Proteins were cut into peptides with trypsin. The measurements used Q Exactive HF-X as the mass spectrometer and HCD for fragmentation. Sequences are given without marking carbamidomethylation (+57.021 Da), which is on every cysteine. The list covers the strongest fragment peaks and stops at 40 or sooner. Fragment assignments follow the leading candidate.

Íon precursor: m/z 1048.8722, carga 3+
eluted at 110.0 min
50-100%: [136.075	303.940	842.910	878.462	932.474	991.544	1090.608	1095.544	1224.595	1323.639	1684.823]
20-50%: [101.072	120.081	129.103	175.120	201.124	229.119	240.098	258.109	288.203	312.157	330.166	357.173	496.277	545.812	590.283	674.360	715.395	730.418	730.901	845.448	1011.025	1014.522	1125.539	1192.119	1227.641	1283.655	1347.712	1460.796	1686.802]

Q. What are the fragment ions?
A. 175.120 = y1, 288.203 = y2, 730.418 = y6, 845.448 = y7, 932.474 = y8, 1095.544 = y9, 1224.595 = y10, 1323.639 = y11, 1684.823 = y14, 842.910 = y14^2, 201.124 = b2, 715.395 = b7, 878.462 = b8, 991.544 = b9, 496.277 = b9^2, 1090.608 = b10, 545.812 = b10^2, 1347.712 = b12, 674.360 = b12^2, 1460.796 = b13, 730.901 = b13^2, 229.119 = int(LD), 240.098 = int(EQ-H2O), 258.109 = int(EQ), 357.173 = int(VEQ), 590.283 = int(PTYVE), 101.072 = Imm-Q, 136.075 = Imm-Y

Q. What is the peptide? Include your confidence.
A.
1. SLDKGTLYIVEQIPTYVEYSDQTNVLR (very high)

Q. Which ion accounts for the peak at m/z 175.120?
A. The signal at m/z 175.120 corresponds to y1, namely the last residue (R), charge 1+.

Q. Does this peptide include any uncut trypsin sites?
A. Uncut after K4; total 1.

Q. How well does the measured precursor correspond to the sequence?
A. Theory gives m/z 1048.8748; the error is then -2.5 ppm.

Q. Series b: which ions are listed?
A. b2, b7, b8, b9, b10, b12 and b13.